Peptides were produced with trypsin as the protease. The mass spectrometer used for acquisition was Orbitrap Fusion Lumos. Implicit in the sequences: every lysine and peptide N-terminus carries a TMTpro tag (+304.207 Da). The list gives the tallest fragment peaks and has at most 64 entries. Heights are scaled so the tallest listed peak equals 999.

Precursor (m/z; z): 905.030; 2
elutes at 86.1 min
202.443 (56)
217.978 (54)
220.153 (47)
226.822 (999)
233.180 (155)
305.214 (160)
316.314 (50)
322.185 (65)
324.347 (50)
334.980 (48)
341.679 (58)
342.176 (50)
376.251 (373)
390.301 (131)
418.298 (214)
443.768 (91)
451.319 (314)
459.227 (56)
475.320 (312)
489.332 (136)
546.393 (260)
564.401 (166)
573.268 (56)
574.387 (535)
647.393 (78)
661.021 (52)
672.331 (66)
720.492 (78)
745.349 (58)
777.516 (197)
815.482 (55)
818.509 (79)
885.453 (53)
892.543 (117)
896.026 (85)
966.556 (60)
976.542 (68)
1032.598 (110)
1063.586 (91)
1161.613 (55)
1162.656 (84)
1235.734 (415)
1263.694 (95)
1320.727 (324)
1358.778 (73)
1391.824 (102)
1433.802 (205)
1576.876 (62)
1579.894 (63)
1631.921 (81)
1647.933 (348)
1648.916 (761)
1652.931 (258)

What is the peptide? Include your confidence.
AIGTVSAVNIGSIFR (prob. 0.99)

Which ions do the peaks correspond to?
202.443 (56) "none"
217.978 (54) "none"
220.153 (47) "none"
226.822 (999) "none"
233.180 (155) "none"
305.214 (160) "tag ion"
316.314 (50) "none"
322.185 (65) "y2"
324.347 (50) "none"
334.980 (48) "none"
341.679 (58) "none"
342.176 (50) "none"
376.251 (373) "b1"
390.301 (131) "none"
418.298 (214) "none"
443.768 (91) "none"
451.319 (314) "none"
459.227 (56) "none"
475.320 (312) "none"
489.332 (136) "b2"
546.393 (260) "none"
564.401 (166) "none"
573.268 (56) "none"
574.387 (535) "none"
647.393 (78) "b4"
661.021 (52) "none"
672.331 (66) "none"
720.492 (78) "none"
745.349 (58) "none"
777.516 (197) "none"
815.482 (55) "b6-H2O"
818.509 (79) "none"
885.453 (53) "none"
892.543 (117) "none"
896.026 (85) "precursor-H2O++"
966.556 (60) "none"
976.542 (68) "y9"
1032.598 (110) "none"
1063.586 (91) "y10"
1161.613 (55) "none"
1162.656 (84) "y11"
1235.734 (415) "none"
1263.694 (95) "y12"
1320.727 (324) "y13"
1358.778 (73) "none"
1391.824 (102) "none"
1433.802 (205) "y14"
1576.876 (62) "none"
1579.894 (63) "none"
1631.921 (81) "none"
1647.933 (348) "none"
1648.916 (761) "none"
1652.931 (258) "none"
Another precursor seems to contribute: IGVPFVDGGVIK, charge 2, m/z 905.06; its peaks: y1 451.319, b2 475.320, y2 564.401, b3 574.387, y4 720.492, y5 777.516, b5 818.509, b7 1032.598